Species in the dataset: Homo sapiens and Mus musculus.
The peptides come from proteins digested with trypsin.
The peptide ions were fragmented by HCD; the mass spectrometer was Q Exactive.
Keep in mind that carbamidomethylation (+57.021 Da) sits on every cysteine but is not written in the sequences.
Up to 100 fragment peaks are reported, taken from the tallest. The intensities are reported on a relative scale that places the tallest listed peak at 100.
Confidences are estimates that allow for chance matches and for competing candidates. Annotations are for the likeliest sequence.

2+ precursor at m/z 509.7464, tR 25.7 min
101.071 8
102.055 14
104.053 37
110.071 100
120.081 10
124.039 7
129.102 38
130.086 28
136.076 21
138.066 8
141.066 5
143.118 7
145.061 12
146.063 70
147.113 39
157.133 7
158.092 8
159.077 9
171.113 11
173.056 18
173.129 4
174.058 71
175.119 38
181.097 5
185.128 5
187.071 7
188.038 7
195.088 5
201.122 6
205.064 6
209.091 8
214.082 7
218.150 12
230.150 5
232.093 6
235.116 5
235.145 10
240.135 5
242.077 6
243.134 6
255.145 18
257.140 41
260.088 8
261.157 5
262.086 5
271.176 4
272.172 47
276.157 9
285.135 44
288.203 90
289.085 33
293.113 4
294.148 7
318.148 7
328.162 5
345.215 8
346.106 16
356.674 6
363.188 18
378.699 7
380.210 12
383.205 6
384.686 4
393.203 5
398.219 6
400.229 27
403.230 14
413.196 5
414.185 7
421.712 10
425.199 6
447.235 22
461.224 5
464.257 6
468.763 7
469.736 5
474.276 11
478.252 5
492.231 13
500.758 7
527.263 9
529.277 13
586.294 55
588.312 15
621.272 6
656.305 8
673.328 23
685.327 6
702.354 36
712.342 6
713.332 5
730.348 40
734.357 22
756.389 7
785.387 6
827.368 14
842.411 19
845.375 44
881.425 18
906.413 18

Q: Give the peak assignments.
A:
147.113 → y1 +K
276.157 → y2 +E
363.188 → y3 +S
492.231 → y4 +E
621.272 → y5 +E
734.357 → y6 +L
881.425 → y7 +F
285.135 → b2 +HF
398.219 → b3 +L
527.263 → b4 +E
656.305 → b5 +E
129.102 → y1-H2O
130.086 → y1-NH3
380.210 → b3-H2O
257.140 → a2
102.055 → immonium E
110.071 → immonium H
120.081 → immonium F

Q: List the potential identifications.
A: HFLEESEK (99%)

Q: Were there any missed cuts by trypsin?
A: The peptide contains none.

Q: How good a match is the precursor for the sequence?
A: A theoretical m/z of 509.7456 puts the error at +1.5 ppm.

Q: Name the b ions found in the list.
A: b2, b3, b4 and b5.